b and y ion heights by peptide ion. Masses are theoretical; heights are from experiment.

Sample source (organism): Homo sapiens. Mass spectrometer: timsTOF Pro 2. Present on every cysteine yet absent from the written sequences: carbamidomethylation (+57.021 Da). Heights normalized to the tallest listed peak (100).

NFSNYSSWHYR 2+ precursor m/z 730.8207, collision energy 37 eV
262.119	58	b2
338.182	100	y2
349.151	32	b3
475.241	46	y3
661.320	26	y4
748.353	63	y5
835.385	60	y6
998.448	34	y7
1112.491	12	y8
1199.523	30	y9

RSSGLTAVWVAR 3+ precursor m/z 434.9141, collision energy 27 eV
246.156	13	y2
331.172	23	b3
345.224	38	y3
388.194	23	b4
501.278	24	b5
531.304	100	y4
602.326	14	b6
630.372	51	y5
673.363	54	b7
701.409	28	y6
772.431	27	b8
802.457	28	y7

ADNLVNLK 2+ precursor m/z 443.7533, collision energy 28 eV
260.197	78	y2
301.114	35	b3
374.240	100	y3
473.308	42	y4
586.392	62	y5
700.435	72	y6
815.462	63	y7

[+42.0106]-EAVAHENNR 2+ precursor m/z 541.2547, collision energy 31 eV
243.098	69	b2
413.203	63	b4
532.247	79	y4
669.306	100	y5
839.412	76	y7

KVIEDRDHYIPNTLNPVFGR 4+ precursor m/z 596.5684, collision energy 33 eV
293.166	41	b5++
379.209	60	y3
478.277	11	y4
557.804	100	y10++
575.330	54	y5
578.791	73	b9++
635.333	11	b10++
689.373	92	y6
740.881	98	b12++
791.405	70	b13++
802.457	51	y7
1114.600	43	y10
1269.659	37	b10

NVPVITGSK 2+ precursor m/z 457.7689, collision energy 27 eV
291.166	36	y3
392.214	62	y4
505.298	14	y5
604.366	21	y6
701.419	100	y7
768.425	12	b8

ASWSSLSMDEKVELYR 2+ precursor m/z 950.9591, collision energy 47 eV
432.188	65	b4
451.266	42	y3
632.304	64	b6
679.377	100	y5
850.376	40	b8
936.515	84	y7
1051.542	58	y8
1182.582	24	y9
1269.614	39	y10
1321.609	36	b12
1382.698	60	y11
1450.652	47	b13
1469.730	45	y12

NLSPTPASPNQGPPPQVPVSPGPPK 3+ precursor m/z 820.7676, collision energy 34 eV
439.261	15	y9++
513.267	49	b5
582.325	45	y6
600.343	36	y12++
648.869	73	y13++
677.380	100	y14++
681.357	27	b7
768.389	59	b8
778.446	45	y8
798.431	23	y16++
846.957	39	y17++
1073.568	73	y22++
1107.543	30	b11
1164.564	33	b12

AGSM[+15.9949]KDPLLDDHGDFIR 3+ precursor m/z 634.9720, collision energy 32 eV
372.693	94	y6++
435.271	66	y3
465.242	53	b9++
487.720	68	y8++
491.228	38	b5
544.262	79	y9++
550.298	43	y4
580.269	56	b11++
606.255	37	b6
607.320	36	y5
649.330	100	y11++
703.308	43	b7
706.844	50	y12++
734.822	76	b14++
744.379	46	y6
816.392	47	b8
859.406	38	y7
916.436	70	y16++
929.476	40	b9
974.433	56	y8
1044.503	38	b10
1087.517	45	y9
1297.654	15	y11

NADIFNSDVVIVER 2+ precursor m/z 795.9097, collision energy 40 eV
301.114	86	b3
304.162	65	y2
403.230	85	y3
414.198	77	b4
516.314	58	y4
561.267	67	b5
615.382	100	y5
675.310	61	b6
762.342	30	b7
829.478	54	y7
916.510	94	y8
976.437	79	b9
1030.553	41	y9
1177.621	37	y10
1188.589	33	b11
1290.705	66	y11
1405.732	99	y12

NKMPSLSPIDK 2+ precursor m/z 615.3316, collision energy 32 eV
262.140	66	y2
374.186	56	b3
472.277	74	y4
558.270	36	b5
559.309	50	y5
759.425	46	y7
856.477	41	y8
968.523	18	b9
987.518	100	y9
1083.550	89	b10

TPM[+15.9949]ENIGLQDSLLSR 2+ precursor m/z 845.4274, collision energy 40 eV
475.186	7	b4
575.351	70	y5
589.229	49	b5
690.378	74	y6
702.313	81	b6
759.334	100	b7
818.437	52	y7
988.542	41	y9
1101.626	50	y10
1215.669	75	y11
1315.620	57	b12

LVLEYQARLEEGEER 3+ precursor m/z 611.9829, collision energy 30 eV
455.286	66	b4
619.268	72	y5
690.331	100	y11++
811.394	30	y13++
817.445	14	b7
860.929	67	y14++
861.395	44	y7